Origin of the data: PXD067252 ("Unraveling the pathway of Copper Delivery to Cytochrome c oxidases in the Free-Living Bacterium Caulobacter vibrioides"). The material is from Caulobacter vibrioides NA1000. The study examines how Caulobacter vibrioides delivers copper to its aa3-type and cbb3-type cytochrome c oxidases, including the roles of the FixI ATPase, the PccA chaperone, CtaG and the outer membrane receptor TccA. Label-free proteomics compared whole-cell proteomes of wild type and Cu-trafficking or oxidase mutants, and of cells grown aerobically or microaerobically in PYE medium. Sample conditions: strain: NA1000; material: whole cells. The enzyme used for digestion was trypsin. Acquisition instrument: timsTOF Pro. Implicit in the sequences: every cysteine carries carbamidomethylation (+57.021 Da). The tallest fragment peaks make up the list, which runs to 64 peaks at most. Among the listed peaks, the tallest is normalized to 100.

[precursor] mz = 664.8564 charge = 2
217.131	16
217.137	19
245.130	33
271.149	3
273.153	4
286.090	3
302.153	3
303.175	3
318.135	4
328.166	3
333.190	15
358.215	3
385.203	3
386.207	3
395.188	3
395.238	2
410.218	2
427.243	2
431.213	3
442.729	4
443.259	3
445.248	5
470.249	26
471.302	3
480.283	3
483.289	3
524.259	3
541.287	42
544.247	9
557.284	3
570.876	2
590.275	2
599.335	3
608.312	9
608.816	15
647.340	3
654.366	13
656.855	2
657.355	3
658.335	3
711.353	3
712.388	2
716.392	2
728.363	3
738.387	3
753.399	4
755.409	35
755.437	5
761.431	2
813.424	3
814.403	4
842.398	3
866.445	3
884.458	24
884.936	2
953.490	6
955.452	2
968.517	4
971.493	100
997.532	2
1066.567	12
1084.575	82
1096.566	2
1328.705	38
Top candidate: LMLSETLAHASR, probability 99%
Molecular formula: C56H97N17O18S
Precursor error: +4.8 ppm
Intensity explained: 76%
Cleavages seen: 9 of 11
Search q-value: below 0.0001
Measured neutral mass: 1327.698 Da
What each peak is:
217.131	16 n/a
217.137	19 a_2
245.130	33 b_2
271.149	3 n/a
273.153	4 n/a
286.090	3 n/a
302.153	3 n/a
303.175	3 n/a
318.135	4 n/a
328.166	3 n/a
333.190	15 y_3
358.215	3 b_3
385.203	3 n/a
386.207	3 n/a
395.188	3 n/a
395.238	2 n/a
410.218	2 n/a
427.243	2 b_4-H2O
431.213	3 internal-LSET
442.729	4 y_8^2+
443.259	3 n/a
445.248	5 b_4
470.249	26 y_4
471.302	3 n/a
480.283	3 n/a
483.289	3 n/a
524.259	3 y_5-NH3
541.287	42 y_5
544.247	9 n/a
557.284	3 n/a
570.876	2 n/a
590.275	2 n/a
599.335	3 n/a
608.312	9 y_11^2+
608.816	15 n/a
647.340	3 n/a
654.366	13 y_6
656.855	2 n/a
657.355	3 n/a
658.335	3 n/a
711.353	3 n/a
712.388	2 n/a
716.392	2 n/a
728.363	3 n/a
738.387	3 y_7-NH3
753.399	4 n/a
755.409	35 y_7
755.437	5 n/a
761.431	2 n/a
813.424	3 n/a
814.403	4 n/a
842.398	3 n/a
866.445	3 y_8-H2O
884.458	24 y_8
884.936	2 n/a
953.490	6 y_9-H2O
955.452	2 n/a
968.517	4 n/a
971.493	100 y_9
997.532	2 n/a
1066.567	12 y_10-H2O
1084.575	82 y_10
1096.566	2 n/a
1328.705	38 precursor